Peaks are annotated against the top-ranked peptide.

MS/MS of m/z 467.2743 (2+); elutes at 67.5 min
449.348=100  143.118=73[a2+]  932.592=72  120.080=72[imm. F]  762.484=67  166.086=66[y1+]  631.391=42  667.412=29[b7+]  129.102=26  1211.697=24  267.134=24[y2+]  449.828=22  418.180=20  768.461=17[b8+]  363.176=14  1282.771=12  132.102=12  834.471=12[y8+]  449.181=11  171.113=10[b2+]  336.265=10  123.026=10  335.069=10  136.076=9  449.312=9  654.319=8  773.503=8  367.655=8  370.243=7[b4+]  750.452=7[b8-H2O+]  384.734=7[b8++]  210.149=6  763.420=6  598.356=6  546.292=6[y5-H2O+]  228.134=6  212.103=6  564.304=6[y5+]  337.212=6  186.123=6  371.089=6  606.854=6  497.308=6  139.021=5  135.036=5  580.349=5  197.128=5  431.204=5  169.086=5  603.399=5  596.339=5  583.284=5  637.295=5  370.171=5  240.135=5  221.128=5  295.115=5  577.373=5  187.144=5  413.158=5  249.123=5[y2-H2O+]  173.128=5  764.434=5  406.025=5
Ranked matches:
* VAKAPSLTF | 99%
Modified residues: none | Elemental formula: C44H72N10O12 | Theoretical neutral mass: 932.5331 Da | Share of listed intensity explained: 34% | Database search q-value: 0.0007 | Protein match: CLOCK-interacting pacemaker (CIPC, Q9C0C6) | Organism: Homo sapiens

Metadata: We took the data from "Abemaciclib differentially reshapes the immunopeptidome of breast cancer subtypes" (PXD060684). The sample analysed here came from Homo sapiens. Protease digestion: not performed. Run on LTQ FT.